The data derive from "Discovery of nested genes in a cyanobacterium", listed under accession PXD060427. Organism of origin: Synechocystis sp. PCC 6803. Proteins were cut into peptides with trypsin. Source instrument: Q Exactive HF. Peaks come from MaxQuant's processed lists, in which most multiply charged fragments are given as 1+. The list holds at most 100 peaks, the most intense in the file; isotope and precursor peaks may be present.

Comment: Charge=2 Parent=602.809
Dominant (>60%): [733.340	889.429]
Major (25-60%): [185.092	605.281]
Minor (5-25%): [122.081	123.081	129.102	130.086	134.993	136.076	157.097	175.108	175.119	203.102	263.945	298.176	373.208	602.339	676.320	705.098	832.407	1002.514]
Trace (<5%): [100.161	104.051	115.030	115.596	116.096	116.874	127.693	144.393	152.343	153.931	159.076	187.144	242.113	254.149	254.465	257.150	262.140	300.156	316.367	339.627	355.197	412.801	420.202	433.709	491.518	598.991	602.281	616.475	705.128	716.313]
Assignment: TTLGVGAGQMNR
Est. probability: 99%
Formula: C48H85N17O17S; Theoretical neutral mass: 1203.6030 Da; Intensity explained: 74%; Backbone bonds with an ion: 8 of 11; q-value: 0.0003; Species: Synechocystis sp.; Precursor neutral mass: 1203.603 Da
Ions assigned:
ion	m/z
y(1)	175.12
y(3)	420.20
y(5)	605.28
y(6)	676.32
y(7)	733.34
y(8)	832.41
y(9)	889.43
y(10)	1002.51
b(2)	203.10
b(4)	373.21
y(7)-NH3	716.31
b(2)-H2O	185.09
b(3)-H2O	298.18
b(4)-H2O	355.20
a(2)	175.11
int(GV-CO)	129.10
int(GV)	157.10
imm M	104.05